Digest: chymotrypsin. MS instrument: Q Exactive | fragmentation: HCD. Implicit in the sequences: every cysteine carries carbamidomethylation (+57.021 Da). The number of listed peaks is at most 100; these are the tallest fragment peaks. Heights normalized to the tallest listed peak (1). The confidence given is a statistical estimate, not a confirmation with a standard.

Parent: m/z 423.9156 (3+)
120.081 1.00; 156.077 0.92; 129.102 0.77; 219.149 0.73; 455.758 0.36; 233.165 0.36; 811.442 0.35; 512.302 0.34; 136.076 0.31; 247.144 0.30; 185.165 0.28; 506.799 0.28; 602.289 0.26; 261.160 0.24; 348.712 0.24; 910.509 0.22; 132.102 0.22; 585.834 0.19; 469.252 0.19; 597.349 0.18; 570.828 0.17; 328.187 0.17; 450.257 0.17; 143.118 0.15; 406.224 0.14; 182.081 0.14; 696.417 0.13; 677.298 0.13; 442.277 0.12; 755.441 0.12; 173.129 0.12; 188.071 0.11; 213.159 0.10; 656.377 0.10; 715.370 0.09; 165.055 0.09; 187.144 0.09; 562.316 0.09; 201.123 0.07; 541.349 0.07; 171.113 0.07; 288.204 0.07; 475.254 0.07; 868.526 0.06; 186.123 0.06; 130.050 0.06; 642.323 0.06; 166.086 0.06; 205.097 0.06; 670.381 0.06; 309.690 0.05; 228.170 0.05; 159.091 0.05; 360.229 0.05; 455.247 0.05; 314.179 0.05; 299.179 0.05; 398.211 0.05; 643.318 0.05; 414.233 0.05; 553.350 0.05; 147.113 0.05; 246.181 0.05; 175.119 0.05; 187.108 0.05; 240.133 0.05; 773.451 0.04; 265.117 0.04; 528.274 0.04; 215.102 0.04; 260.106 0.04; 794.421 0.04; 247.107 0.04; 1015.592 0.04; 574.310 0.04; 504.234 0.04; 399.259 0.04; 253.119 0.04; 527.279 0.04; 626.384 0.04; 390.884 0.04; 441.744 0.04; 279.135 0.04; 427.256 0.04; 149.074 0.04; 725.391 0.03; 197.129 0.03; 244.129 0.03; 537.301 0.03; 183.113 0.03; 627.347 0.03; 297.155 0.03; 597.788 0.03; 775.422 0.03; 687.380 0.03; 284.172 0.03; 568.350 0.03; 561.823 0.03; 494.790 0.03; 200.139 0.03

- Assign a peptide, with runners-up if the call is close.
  {"VFIVDVKANKH": "very strong, 99%"}

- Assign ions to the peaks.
  * 120.08 = immonium F
* 156.08 = y(1)
* 185.17 = internal-IV-CO
* 187.11 = internal-VD-CO
* 200.14 = internal-KA
* 213.16 = internal-IV
* 215.10 = internal-VD
* 219.15 = a(2)
* 228.17 = internal-VK
* 233.17 = internal-FI-CO
* 247.14 = b(2)
* 261.16 = internal-FI
* 284.17 = y(2)
* 299.18 = y(5) 2+
* 314.18 = internal-KAN
* 328.19 = internal-IVD
* 348.71 = y(6) 2+
* 360.23 = b(3)
* 398.21 = y(3)
* 406.22 = y(7) 2+
* 414.23 = internal-DVKA
* 427.26 = internal-IVDV
* 442.28 = internal-KANK
* 455.76 = y(8) 2+
* 469.25 = y(4)
* 475.25 = internal-FIVD
* 512.30 = y(9) 2+
* 585.83 = y(10) 2+
* 597.35 = y(5)
* 696.42 = y(6)
* 794.42 = y(7)-NH3
* 811.44 = y(7)
* 910.51 = y(8)

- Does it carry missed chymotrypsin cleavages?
  1 left uncut: after F2.

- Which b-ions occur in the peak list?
  b2 and b3.